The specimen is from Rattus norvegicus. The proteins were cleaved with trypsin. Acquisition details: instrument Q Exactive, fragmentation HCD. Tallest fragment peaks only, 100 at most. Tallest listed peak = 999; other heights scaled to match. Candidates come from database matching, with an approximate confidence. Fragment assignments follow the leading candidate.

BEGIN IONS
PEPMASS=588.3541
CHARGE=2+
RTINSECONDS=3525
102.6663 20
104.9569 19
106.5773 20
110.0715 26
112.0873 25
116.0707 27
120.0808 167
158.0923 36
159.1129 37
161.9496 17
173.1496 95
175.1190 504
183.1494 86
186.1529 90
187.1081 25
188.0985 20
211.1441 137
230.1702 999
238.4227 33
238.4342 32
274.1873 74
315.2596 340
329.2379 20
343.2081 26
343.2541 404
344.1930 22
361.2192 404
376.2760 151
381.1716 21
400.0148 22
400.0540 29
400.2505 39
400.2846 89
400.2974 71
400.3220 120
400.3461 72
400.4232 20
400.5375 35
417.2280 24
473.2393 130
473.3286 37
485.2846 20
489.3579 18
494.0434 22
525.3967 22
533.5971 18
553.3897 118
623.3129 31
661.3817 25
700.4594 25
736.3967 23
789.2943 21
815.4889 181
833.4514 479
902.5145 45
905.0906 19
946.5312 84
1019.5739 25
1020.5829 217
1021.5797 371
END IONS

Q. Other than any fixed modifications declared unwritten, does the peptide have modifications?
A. Yes, it has a TMT 6/10/11-plex tag on the N-terminus.

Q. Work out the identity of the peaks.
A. 112.0873 imm. R-NH3, 120.0808 imm. F, 158.0923 y1-NH3, 159.1129 internal SV-CO, 175.1190 y1, 183.1494 internal PL-CO, 187.1081 internal SV, 211.1441 internal PL, 230.1702 tag ion, 274.1873 y2, 315.2596 a1, 343.2081 y3-H2O, 343.2541 b1, 344.1930 y3-NH3, 361.2192 y3, 417.2280 y7++, 473.2393 internal PLFD, 525.3967 a3, 553.3897 b3, 623.3129 y5, 700.4594 b4, 736.3967 y6, 815.4889 b5, 833.4514 y7, 902.5145 b6

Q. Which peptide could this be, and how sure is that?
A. [+229.1629]-LPLFDSVR - 0.99

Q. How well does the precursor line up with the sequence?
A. The computed m/z is 588.3529; the error is therefore +2.0 ppm.